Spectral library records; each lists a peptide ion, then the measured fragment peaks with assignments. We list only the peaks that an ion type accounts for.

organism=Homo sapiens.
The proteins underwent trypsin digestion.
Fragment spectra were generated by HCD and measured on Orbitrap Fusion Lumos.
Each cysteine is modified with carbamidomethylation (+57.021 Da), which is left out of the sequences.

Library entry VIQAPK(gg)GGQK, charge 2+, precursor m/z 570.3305
```text
115.049 = 2.4 [internal-GG]
129.101 = 5.7 [y(1)-H2O]
147.112 = 4.5 [y(1)]
172.107 = 5.5 [internal-QA-CO]
185.164 = 58.8 [a(2)]
200.102 = 9.2 [internal-QA]
213.159 = 22.7 [b(2)]
242.150 = 8.7 [internal-IQ]
313.188 = 3.8 [internal-IQA]
340.197 = 6.3 [internal-PK(gg)]
341.218 = 24.6 [b(3)]
364.706 = 18.0 [y(6)^2]
389.214 = 15.2 [y(4)]
397.220 = 3.1 [internal-PK(gg)G]
412.256 = 6.0 [b(4)]
455.745 = 32.3 [y(8)-NH3^2]
464.257 = 6.1 [y(8)^2]
520.797 = 5.5 [y(9)^2]
521.295 = 6.0 [y(9)^2 13C]
582.299 = 7.1 [internal-PK(gg)GGQ]
631.358 = 4.5 [y(5)]
728.404 = 100.0 [y(6)]
799.440 = 63.4 [y(7)]
910.477 = 43.9 [y(8)-NH3]
927.500 = 36.4 [y(8)]
```
Reliability: near certain

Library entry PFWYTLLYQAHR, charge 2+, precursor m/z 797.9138
```text
136.075 = 22.7 [Y immonium]
159.092 = 32.3 [W immonium]
217.133 = 80.2 [a(2)]
245.128 = 83.9 [b(2)]
383.212 = 22.8 [y(3)]
431.213 = 37.2 [b(3)]
674.339 = 61.2 [y(5)]
787.419 = 73.0 [y(6)]
900.507 = 78.5 [y(7)]
1001.549 = 87.5 [y(8)]
1164.621 = 100.0 [y(9)]
1350.701 = 96.4 [y(10)]
```
Reliability: near certain

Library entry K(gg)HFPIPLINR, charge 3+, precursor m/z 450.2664
```text
120.080 = 8.9 [F immonium]
175.118 = 8.3 [y(1)]
183.148 = 16.7 [internal-PI-CO]
211.143 = 9.0 [internal-PI]
228.133 = 2.8 [internal-IN]
245.126 = 1.7 [internal-FP]
264.139 = 6.5 [b(3)^2]
272.134 = 5.2 [y(2)-NH3]
285.135 = 2.3 [internal-HF]
289.162 = 5.4 [y(2)]
306.694 = 20.2 [y(5)^2]
312.666 = 13.2 [b(4)^2]
380.203 = 12.9 [b(2)]
385.218 = 3.0 [y(3)-NH3]
402.245 = 23.5 [y(3)]
509.261 = 3.9 [b(3)-H2O]
515.330 = 28.7 [y(4)]
527.272 = 19.8 [b(3)]
612.382 = 100.0 [y(5)]
624.326 = 6.8 [b(4)]
709.415 = 3.7 [a(5)]
737.410 = 12.6 [b(5)]
822.523 = 4.5 [y(7)]
929.543 = 5.8 [b(7)-H2O]
```
Reliability: near certain